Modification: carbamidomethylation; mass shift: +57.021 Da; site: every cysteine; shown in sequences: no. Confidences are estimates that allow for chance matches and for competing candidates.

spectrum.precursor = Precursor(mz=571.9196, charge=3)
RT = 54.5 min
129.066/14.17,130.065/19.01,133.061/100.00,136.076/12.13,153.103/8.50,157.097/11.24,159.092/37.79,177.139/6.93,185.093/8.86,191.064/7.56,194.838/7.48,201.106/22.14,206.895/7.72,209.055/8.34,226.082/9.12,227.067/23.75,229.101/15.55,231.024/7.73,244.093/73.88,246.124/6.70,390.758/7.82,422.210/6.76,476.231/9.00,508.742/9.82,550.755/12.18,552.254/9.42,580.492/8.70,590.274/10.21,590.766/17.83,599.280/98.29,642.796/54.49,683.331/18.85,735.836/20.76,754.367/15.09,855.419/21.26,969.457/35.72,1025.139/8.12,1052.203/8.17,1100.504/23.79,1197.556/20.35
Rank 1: DQWSPMNTAGRKCY
Conf.: 0.99
Could also be: nothing close
Modified residues: only the fixed ones | Calculated monoisotopic mass: 1712.7399 Da | Matched intensity: 71% | Bond coverage: 8 of 13 | From protein: Eukaryotic translation initiation factor 4 gamma 3 isoform X1 (LOC113495640, A0A7E5VPR5) | Location: 856-869 | Taxon: Trichoplusia ni | Neutral mass: 1712.737 Da
Ion assignments: 129.07 [internal-AG], 136.08 [Y immonium], 157.10 [internal-SP-CO], 159.09 [W immonium], 185.09 [internal-SP], 201.11 [internal-PM-CO], 226.08 [b2-H2O], 227.07 [b2-NH3], 229.10 [internal-PM], 244.09 [b2], 476.23 [y8-H2O^2+], 550.76 [y9^2+], 590.27 [y10-H2O^2+], 590.77 [y10-NH3^2+], 599.28 [y10^2+], 642.80 [y11^2+], 683.33 [y5], 735.84 [y12^2+], 754.37 [y6], 855.42 [y7], 969.46 [y8], 1100.50 [y9], 1197.56 [y10]

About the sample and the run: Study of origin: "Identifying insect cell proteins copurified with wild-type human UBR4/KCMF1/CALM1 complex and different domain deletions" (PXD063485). Sample from Trichoplusia ni. The sample was digested using Asp-N. Measured on Orbitrap Exploris 480 (HCD).